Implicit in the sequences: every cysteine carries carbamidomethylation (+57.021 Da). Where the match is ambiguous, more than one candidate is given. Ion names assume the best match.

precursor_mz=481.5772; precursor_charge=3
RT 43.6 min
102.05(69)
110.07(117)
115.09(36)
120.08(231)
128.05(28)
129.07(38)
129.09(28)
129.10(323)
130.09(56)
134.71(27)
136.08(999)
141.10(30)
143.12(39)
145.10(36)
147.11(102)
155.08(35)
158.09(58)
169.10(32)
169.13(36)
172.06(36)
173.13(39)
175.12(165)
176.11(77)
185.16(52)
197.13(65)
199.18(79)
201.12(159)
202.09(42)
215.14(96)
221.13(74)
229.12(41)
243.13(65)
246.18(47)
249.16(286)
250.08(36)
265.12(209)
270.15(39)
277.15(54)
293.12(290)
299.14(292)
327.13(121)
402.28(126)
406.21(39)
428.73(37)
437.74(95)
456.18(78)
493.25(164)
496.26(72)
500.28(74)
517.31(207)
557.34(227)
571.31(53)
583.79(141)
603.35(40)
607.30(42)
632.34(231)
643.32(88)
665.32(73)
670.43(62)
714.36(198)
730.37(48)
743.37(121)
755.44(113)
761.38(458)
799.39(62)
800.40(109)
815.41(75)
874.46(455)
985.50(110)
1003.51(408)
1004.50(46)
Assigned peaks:
147.11	y1
246.18	y2
402.28	y3
517.31	y4
632.34	y5
761.38	y6
874.46	y7
437.74	y7++
1003.51	y8
583.79	y9++
665.32	y10++
277.15	b2
129.10	y1-H2O
130.09	y1-NH3
500.28	y4-NH3
743.37	y6-H2O
428.73	y7-H2O++
985.50	y8-H2O
493.25	y8-H2O++
249.16	a2
215.14	int. EI-CO
243.13	int. EI
299.14	int. YY-CO
327.13	int. YY
102.05	immonium E
136.08	immonium Y
What it could be:
1. IYYEIEDDRVK, 99%
PTMs: none
Chemical formula: C65H99N15O22
Explained intensity: 60%
Bond coverage: 10 of 10
Protein: Regulator of chromosome condensation (RCC1) repeat-containing protein (TGME49_248640, S8G9Q5)
Position in protein: 1080-1090
Protein's organism: Toxoplasma gondii
Order taken from the database: none

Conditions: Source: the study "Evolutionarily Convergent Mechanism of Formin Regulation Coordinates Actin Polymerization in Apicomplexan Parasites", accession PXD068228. The material is from Toxoplasma gondii ME49. Experimental condition: strain: ME49; extract: in-gel tryptic digest. Enzyme: trypsin. Tandem mass spectra were obtained on Orbitrap Eclipse.